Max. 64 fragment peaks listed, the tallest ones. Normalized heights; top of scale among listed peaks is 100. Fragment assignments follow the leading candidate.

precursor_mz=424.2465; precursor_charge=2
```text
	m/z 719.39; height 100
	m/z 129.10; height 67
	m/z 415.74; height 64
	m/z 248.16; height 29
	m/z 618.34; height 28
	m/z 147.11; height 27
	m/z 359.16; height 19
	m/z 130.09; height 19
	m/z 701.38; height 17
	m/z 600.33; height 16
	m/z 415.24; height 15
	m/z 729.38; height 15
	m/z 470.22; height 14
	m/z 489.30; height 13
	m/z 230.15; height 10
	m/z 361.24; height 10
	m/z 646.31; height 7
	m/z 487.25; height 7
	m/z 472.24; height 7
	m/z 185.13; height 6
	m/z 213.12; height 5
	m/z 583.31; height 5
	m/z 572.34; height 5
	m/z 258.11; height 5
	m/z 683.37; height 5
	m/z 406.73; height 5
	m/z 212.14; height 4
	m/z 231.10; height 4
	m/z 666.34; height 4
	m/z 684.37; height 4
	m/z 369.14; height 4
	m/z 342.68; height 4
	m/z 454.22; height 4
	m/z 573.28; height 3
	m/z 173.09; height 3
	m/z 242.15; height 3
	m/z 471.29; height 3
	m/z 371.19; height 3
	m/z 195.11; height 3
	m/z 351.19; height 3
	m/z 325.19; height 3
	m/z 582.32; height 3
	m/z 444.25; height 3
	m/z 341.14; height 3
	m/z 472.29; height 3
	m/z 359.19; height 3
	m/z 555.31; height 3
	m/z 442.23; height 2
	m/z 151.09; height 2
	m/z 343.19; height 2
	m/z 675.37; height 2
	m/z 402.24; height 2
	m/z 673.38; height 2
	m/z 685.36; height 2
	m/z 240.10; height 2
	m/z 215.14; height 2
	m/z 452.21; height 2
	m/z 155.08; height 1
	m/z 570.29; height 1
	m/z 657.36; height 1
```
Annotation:
ion	m/z
y_1-18	129.10
y_1-17	130.09
y_1	147.11
b_2-18	212.14
b_2-17	213.12
internal-IT	215.14
b_2	230.15
internal-TE	231.10
internal-EQ-18	240.10
internal-QI	242.15
y_2	248.16
internal-EQ	258.11
internal-TEQ-18	341.14
b_6-17(2+)	342.68
b_6(2+)	351.19
internal-TEQ	359.16
b_3	359.19
y_3	361.24
internal-EQI	371.19
p-18(2+)	415.24
p-17(2+)	415.74
b_4-17	470.22
y_4-18	471.29
internal-TEQI	472.24
b_4	487.25
y_4	489.30
a_5	572.34
b_5-18	582.32
b_5-17	583.31
b_5	600.33
y_5	618.34
a_6	673.38
b_6-18	683.37
b_6	701.38
y_6	719.39
Shortlist:
#1 KTEQITK (99%)
Modifications: none
Chemical formula: C36H66N10O13
Monoisotopic mass: 846.4811 Da
Intensity explained: 86%
Protein: ARF GTPase-activating protein GIT2 (GIT2, Q14161)
Observed mass: 846.478 Da
Residues whose order the peaks leave open: none

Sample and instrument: The biological material was derived from Homo sapiens. The sample was digested using trypsin. Which fragmentation method? HCD.